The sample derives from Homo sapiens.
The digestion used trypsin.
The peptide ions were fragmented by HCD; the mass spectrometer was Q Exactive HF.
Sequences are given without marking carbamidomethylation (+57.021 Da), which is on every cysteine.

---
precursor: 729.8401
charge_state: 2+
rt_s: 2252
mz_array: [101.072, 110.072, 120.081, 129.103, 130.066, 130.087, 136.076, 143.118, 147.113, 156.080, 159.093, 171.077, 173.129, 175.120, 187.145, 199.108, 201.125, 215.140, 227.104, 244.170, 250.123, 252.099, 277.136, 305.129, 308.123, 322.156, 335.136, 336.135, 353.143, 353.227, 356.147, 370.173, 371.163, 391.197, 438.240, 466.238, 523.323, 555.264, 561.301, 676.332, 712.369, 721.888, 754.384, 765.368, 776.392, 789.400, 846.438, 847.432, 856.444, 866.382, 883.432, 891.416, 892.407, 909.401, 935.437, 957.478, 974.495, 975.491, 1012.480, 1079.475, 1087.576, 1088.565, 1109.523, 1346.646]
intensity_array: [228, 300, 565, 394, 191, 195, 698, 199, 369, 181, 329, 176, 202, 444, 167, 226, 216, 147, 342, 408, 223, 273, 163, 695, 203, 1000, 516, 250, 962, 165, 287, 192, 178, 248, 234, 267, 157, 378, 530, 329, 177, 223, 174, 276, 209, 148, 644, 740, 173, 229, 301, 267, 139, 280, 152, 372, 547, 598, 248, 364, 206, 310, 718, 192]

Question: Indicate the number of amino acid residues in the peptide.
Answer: Number of residues: 11.

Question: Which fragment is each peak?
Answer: 147.113 -> y1, 244.170 -> y2, 754.384 -> y6, 883.432 -> y7, 1012.480 -> y8, 1109.523 -> y9, 555.264 -> y9^2+, 129.103 -> y1-H2O, 130.087 -> y1-NH3, 866.382 -> y7-NH3, 322.156 -> a2, 356.147 -> internal PEE, 120.081 -> F immonium, 136.076 -> Y immonium, 159.093 -> W immonium

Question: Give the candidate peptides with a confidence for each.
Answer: WYPEEYEFAPK
Confidence: 99%

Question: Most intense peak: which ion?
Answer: m/z 322.156 is assigned as a2, that is, the first 2 residues (WY), charge 1+, minus CO.

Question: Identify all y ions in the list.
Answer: y1, y2, y6, y7, y8 and y9.

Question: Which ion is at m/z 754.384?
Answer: The peak at m/z 754.384 is y6: the last 6 residues (YEFAPK), charge 1+.